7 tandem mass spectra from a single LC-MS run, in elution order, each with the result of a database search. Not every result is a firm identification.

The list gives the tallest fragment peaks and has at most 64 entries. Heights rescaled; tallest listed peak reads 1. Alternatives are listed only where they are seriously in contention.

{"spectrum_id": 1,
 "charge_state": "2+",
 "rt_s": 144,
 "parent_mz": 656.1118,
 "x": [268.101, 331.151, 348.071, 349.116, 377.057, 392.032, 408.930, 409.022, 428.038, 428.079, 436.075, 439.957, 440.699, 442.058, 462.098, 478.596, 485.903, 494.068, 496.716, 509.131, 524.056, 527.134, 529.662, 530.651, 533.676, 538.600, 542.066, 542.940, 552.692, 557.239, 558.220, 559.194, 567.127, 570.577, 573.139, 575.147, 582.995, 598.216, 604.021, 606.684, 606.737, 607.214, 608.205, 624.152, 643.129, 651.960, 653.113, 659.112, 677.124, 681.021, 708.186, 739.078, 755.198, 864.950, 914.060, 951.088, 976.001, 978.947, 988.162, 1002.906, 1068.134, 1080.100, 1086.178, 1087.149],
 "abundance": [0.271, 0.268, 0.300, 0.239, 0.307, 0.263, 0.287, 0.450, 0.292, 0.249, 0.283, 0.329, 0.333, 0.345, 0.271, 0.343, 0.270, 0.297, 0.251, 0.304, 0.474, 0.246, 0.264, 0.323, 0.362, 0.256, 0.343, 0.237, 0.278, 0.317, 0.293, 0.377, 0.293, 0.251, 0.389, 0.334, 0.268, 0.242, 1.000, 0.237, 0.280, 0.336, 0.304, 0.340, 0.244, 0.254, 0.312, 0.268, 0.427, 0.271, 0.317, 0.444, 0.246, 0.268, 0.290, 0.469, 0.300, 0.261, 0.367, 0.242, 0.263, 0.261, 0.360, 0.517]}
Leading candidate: no confident match
Observed mass: 1310.209 Da

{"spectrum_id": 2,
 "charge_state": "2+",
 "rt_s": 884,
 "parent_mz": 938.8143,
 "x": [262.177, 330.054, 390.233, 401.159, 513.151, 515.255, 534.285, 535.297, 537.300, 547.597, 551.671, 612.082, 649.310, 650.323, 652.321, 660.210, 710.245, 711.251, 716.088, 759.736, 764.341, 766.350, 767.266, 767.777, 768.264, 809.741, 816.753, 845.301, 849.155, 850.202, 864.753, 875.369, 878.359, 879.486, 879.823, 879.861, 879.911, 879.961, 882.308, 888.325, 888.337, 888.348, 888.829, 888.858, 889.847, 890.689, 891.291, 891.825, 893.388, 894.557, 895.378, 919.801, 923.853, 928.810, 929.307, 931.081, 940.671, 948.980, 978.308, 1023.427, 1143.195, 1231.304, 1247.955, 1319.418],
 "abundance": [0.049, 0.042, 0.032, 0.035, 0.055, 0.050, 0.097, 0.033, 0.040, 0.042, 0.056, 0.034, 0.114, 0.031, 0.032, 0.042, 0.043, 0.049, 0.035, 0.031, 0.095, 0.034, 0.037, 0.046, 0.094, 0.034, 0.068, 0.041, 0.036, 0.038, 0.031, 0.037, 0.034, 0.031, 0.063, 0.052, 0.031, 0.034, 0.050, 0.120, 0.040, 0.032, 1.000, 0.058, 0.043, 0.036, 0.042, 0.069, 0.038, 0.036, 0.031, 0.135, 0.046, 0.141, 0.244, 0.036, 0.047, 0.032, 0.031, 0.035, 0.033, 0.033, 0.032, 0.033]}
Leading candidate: none found
Observed mass: 1875.614 Da

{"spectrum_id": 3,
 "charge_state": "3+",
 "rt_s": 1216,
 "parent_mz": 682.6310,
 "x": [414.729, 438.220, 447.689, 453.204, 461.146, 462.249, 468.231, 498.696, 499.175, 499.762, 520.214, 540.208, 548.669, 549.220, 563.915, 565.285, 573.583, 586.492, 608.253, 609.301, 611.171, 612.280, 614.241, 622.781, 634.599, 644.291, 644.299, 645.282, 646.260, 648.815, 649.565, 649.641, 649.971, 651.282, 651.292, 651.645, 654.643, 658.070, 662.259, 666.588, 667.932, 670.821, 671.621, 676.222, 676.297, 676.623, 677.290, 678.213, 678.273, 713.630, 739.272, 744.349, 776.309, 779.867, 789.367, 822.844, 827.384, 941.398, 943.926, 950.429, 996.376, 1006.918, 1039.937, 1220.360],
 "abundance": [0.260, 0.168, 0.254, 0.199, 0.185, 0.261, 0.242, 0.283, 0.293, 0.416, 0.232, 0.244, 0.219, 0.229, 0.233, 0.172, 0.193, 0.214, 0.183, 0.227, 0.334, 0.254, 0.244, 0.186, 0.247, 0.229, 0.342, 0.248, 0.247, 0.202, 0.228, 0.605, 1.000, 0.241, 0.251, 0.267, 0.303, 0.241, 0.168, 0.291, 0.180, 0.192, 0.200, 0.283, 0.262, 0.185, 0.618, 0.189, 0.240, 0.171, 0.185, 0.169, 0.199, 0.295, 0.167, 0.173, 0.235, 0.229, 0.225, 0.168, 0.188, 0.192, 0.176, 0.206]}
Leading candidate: unassigned
Observed mass: 2044.871 Da

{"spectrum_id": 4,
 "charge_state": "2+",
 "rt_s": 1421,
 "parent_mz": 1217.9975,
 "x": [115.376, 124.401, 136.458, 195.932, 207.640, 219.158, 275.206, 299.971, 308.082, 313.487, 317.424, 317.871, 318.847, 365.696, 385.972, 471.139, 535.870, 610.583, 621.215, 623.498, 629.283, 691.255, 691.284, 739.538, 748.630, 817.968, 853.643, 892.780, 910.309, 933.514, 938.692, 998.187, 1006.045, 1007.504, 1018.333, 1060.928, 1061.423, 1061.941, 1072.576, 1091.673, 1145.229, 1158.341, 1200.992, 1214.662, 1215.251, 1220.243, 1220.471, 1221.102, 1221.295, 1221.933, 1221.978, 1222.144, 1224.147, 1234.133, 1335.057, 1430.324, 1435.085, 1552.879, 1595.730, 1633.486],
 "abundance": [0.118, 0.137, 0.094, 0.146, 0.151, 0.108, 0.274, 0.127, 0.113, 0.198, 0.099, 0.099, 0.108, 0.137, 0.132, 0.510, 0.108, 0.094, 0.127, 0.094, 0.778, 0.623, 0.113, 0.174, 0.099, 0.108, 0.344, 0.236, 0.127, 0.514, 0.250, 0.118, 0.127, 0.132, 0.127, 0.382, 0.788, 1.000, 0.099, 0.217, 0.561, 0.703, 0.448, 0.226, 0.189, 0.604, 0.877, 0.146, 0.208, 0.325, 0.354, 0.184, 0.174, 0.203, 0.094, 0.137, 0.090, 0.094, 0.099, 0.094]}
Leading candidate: unassigned
Observed mass: 2433.980 Da

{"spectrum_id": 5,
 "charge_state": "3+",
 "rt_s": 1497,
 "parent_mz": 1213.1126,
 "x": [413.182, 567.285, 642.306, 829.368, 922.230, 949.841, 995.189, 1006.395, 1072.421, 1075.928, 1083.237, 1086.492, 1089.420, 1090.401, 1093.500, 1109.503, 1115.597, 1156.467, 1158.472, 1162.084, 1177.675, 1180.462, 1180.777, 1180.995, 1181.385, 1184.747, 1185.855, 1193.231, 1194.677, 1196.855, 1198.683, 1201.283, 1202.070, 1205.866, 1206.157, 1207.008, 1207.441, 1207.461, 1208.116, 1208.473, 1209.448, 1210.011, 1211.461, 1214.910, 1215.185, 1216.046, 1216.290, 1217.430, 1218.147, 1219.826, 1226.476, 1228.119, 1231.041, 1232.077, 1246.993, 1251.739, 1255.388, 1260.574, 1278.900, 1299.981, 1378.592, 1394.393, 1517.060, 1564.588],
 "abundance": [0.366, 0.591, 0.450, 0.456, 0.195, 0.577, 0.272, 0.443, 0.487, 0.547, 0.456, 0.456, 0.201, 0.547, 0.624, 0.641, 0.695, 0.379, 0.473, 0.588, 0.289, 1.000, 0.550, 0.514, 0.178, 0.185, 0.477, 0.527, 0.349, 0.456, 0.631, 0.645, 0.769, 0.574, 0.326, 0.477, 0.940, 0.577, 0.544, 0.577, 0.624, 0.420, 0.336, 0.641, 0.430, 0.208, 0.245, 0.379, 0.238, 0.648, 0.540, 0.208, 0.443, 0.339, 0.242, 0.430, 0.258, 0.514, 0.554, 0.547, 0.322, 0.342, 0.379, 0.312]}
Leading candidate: unassigned
Observed mass: 3636.316 Da

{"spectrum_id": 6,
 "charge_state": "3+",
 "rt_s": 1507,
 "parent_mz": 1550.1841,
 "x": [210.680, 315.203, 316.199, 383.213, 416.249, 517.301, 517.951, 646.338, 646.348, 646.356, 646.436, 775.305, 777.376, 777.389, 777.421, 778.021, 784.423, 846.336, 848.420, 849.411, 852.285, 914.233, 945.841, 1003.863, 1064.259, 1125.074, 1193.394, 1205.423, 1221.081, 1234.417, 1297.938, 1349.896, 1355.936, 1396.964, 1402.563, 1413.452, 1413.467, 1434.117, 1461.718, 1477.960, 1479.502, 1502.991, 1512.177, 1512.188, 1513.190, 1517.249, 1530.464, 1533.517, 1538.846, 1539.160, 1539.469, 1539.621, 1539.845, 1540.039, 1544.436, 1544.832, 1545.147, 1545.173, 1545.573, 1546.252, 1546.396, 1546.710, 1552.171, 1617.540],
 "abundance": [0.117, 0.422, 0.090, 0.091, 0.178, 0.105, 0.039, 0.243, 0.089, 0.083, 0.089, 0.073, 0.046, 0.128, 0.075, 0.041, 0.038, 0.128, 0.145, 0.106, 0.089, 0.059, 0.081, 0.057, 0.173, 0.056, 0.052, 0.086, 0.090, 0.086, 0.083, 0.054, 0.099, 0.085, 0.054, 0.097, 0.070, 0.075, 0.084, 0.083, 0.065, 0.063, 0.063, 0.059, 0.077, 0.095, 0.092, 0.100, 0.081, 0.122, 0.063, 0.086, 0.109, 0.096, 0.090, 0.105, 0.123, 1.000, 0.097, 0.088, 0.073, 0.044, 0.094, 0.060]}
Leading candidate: not identified
Observed mass: 4647.530 Da

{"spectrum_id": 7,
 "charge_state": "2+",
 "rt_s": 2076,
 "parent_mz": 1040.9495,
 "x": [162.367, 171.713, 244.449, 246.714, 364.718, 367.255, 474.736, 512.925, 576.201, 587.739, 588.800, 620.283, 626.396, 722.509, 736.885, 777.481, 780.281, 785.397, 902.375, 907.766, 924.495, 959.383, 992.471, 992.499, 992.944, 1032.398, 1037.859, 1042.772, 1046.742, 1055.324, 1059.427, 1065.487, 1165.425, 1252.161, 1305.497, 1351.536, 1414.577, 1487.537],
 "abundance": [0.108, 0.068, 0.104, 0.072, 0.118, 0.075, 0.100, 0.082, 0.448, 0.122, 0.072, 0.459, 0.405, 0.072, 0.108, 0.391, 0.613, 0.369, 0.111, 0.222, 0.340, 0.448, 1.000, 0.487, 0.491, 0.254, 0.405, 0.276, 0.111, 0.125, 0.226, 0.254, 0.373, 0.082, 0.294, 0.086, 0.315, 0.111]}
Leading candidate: unidentified
Observed mass: 2079.884 Da

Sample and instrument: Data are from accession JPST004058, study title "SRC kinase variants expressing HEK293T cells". The sample material stems from Homo sapiens. Experimental condition: strain: HEK293T; material: cell lysate; extract: TiO2 phosphopeptide enrichment. Protein cleavage by trypsin.